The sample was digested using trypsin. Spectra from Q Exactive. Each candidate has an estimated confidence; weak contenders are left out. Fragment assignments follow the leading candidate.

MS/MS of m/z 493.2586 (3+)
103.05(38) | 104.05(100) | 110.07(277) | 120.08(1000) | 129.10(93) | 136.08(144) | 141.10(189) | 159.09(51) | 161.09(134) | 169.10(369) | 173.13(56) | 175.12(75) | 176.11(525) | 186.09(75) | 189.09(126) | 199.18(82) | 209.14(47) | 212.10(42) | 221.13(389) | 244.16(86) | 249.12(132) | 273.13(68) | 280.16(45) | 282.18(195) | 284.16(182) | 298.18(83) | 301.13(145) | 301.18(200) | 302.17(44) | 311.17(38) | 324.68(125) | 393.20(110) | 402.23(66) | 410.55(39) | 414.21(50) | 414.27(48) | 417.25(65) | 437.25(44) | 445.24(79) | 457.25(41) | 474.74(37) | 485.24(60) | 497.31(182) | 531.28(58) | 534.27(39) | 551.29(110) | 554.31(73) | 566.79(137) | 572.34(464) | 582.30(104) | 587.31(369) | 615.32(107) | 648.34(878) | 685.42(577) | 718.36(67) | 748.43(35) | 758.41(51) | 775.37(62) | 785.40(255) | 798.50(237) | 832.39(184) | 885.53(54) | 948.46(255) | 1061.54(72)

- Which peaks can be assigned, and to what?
  m/z 175.12: y1 +R
m/z 437.25: y3 +VY
m/z 551.29: y4 +N
m/z 648.34: y5 +P
m/z 324.68: y5^2+
m/z 785.40: y6 +H
m/z 393.20: y6^2+
m/z 948.46: y7 +Y
m/z 474.74: y7^2+
m/z 1061.54: y8 +I
m/z 531.28: y8^2+
m/z 566.79: y9^2+ +A
m/z 615.32: y10^2+ +P
m/z 410.55: y10^3+
m/z 249.12: b2 +FT
m/z 534.27: y4-17
m/z 221.13: a2
m/z 141.10: internal PA-28
m/z 169.10: internal PA
m/z 212.10: internal PN
m/z 273.13: internal YH-28
m/z 282.18: internal PAI
m/z 301.13: internal YH
m/z 311.17: internal PNV
m/z 414.21: internal IYH
m/z 445.24: internal PAIY
m/z 582.30: internal PAIYH
m/z 110.07: imm(H)
m/z 120.08: imm(F)
m/z 136.08: imm(Y)

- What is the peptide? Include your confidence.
  FTPAIYHPNVYR
ID confidence: 0.99